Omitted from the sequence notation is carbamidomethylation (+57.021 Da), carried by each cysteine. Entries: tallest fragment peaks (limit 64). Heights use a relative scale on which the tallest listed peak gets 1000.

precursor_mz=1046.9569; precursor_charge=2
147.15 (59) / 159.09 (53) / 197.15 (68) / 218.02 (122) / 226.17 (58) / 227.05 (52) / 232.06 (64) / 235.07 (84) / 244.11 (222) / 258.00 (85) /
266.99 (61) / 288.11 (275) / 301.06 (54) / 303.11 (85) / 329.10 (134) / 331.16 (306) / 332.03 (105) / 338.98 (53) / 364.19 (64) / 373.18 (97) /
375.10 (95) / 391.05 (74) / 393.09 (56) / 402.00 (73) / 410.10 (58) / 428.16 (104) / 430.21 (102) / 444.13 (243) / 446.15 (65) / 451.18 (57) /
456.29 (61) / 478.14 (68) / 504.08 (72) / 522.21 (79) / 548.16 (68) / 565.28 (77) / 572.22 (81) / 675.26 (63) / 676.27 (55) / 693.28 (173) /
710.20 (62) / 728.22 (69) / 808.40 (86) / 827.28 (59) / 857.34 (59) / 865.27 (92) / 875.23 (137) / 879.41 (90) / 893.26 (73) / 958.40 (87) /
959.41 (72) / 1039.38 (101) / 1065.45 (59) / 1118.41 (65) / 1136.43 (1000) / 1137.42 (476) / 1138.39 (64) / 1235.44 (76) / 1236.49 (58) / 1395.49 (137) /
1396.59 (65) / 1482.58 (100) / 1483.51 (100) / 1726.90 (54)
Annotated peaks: 147.15 is y1+ +K, 244.11 is y2+ +P, 391.05 is y3+ +F, 478.14 is y4+ +S, 565.28 is y5+ +S, 693.28 is y6+ +Q, 808.40 is y7+ +D, 879.41 is y8+ +A, 1039.38 is y9+ +C, 1136.43 is y10+ +P, 1235.44 is y11+ +V, 1395.49 is y12+ +C, 1482.58 is y13+ +S, 159.09 is b2+ +AS, 226.17 is y2-H2O+, 373.18 is y3-H2O+, 548.16 is y5-NH3+, 675.26 is y6-H2O+, 1118.41 is y10-H2O+, 288.11 is b3-H2O+, 522.21 is b5-H2O+, 1137.42 is y10+ M+1, 1236.49 is y11+ M+1, 1396.59 is y12+ M+1, 1483.51 is y13+ M+1
Rank 1: ASFFSASCVPCADQSSFPK
Est. probability: 95%
Next best: none
Elemental formula: C91H133N23O30S2 | Calculated mass: 2091.9030 Da | Precursor error: -1.8 ppm | Intensity explained: 53% | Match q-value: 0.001 | Peptide ends: one end was not made by the enzyme | Order not fixed by the main ion series: A1-S2, F3-A6

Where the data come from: The sample was digested using trypsin. Peptide fragmentation: HCD. The fragment scans are low resolution (about ±0.5 m/z).